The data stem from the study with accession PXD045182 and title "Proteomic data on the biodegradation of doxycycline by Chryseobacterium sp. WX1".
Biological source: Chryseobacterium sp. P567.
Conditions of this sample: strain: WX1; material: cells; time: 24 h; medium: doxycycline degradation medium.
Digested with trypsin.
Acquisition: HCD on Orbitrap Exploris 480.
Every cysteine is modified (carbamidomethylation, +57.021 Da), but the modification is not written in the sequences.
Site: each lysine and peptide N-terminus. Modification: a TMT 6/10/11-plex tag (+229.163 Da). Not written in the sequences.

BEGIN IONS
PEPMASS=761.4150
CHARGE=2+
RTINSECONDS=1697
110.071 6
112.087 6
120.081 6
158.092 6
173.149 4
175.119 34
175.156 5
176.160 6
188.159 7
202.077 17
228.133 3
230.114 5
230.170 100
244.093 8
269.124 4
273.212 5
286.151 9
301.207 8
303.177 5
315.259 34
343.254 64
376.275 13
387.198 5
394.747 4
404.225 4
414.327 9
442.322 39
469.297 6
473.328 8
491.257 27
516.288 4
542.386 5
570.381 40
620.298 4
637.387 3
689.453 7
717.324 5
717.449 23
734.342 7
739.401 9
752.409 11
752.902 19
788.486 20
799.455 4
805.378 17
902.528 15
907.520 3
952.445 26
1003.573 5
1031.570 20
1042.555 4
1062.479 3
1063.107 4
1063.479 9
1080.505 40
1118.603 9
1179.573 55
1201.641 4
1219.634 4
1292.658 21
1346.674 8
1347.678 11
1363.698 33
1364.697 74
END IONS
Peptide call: LVQFANESTQR (very high)
Mods: only the fixed ones
Precursor mass error: +0.3 ppm
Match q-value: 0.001
Observed mass: 1520.815 Da
What each peak is:
- 175.119: y1
- 303.177: y2
- 404.225: y3
- 491.257: y4
- 620.298: y5
- 734.342: y6
- 805.378: y7
- 952.445: y8
- 1080.505: y9
- 1179.573: y10
- 343.254: b1
- 442.322: b2
- 570.381: b3
- 717.449: b4
- 788.486: b5
- 902.528: b6
- 1031.570: b7
- 1118.603: b8
- 158.092: y1-17
- 286.151: y2-17
- 387.198: y3-17
- 1063.479: y9-17
- 1201.641: b9-18
- 315.259: a1
- 414.327: a2
- 542.386: a3
- 689.453: a4
- 1003.573: a7
- 752.409: precursor-18^2+
- 752.902: precursor-17^2+
- 228.133: internal VQ
- 230.114: internal TQ
- 244.093: internal NE
- 112.087: R-17 immonium
- 120.081: F immonium
- 230.170: cleaved tag